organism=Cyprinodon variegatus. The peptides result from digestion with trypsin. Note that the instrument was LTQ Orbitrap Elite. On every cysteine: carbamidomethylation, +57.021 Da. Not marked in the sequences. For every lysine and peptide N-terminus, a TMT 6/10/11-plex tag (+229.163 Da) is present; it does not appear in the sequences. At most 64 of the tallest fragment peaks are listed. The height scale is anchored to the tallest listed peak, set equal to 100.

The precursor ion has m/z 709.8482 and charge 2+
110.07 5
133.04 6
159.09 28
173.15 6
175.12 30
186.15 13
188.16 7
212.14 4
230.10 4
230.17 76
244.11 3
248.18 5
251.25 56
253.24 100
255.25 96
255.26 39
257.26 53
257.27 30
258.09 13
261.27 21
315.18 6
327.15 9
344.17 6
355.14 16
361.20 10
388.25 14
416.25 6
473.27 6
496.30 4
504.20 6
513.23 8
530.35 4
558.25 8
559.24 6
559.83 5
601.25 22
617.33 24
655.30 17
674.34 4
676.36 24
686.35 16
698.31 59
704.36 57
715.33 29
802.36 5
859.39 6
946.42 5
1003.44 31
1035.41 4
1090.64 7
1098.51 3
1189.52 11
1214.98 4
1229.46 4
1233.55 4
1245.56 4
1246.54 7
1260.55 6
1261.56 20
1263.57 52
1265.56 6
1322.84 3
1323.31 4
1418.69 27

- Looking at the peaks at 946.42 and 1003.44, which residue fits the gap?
  With a residue mass of 57.02, glycine (G) matches the gap of 57.02.

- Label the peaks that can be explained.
  175.12	y1+
361.20	y2+
715.33	y5+
802.36	y6+
859.39	y7+
946.42	y8+
1003.44	y9+
416.25	b1+
473.27	b2+
617.33	b4+
704.36	b5+
344.17	y2-NH3+
504.20	y3-NH3+
601.25	y4-NH3+
698.31	y5-NH3+
686.35	b5-H2O+
388.25	a1+
676.36	a5+
1418.69	p+
355.14	int PPC
133.04	C(cam) immonium
159.09	W immonium
230.17	intact tag

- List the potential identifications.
  - WGSGSPPCWR - very high, 99%

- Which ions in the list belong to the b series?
  b1, b2, b4 and b5.

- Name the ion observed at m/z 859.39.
  For m/z 859.39, the assignment is y7+: the last 7 residues (GSPPCWR), charge 1+.

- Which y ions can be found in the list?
  y1, y2, y5, y6, y7, y8 and y9.

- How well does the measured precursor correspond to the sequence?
  m/z calculated: 709.8455. Resulting error: +3.8 ppm.